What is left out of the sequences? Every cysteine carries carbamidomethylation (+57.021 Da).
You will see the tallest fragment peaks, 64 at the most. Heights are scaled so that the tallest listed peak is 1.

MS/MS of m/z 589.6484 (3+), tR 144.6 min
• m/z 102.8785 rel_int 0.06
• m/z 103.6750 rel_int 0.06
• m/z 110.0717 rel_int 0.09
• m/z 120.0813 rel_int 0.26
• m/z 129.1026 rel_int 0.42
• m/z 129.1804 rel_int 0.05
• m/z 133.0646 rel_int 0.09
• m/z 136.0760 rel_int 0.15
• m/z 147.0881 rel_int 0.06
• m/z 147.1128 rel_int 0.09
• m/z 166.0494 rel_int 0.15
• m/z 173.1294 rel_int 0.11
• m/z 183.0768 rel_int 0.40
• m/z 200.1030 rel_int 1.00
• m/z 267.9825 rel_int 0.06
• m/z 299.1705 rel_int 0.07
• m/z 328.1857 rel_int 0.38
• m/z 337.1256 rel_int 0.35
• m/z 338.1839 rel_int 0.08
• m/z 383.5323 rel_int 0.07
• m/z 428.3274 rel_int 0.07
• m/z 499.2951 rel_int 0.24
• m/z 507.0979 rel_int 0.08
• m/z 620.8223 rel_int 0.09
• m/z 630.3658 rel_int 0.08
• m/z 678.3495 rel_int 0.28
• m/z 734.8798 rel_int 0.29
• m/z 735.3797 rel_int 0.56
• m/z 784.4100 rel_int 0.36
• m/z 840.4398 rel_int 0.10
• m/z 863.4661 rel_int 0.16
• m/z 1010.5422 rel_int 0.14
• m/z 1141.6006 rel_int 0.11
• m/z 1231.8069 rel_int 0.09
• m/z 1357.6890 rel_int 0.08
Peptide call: AQVLDVMFKGEIFNR (99%)
Mods: none
Precursor error: +2.7 ppm
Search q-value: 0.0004
Protein match: Lipopolysaccharide-binding protein (Lbp, Q61805)
Neutral mass: 1765.923 Da
Labelled peaks: 678.3495 (y5), 735.3797 (y6), 863.4661 (y7), 1010.5422 (y8), 1141.6006 (y9), 620.8223 (y10 2+), 734.8798 (y12 2+), 784.4100 (y13 2+), 200.1030 (b2), 299.1705 (b3), 183.0768 (b2-NH3), 328.1857 (internal VLD), 120.0813 (F immonium)

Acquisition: Sample species: Mus musculus. Experimental condition: material: cerebrospinal fluid; time: adult. The proteins underwent trypsin digestion. Fragment spectra were generated by HCD and measured on Q Exactive.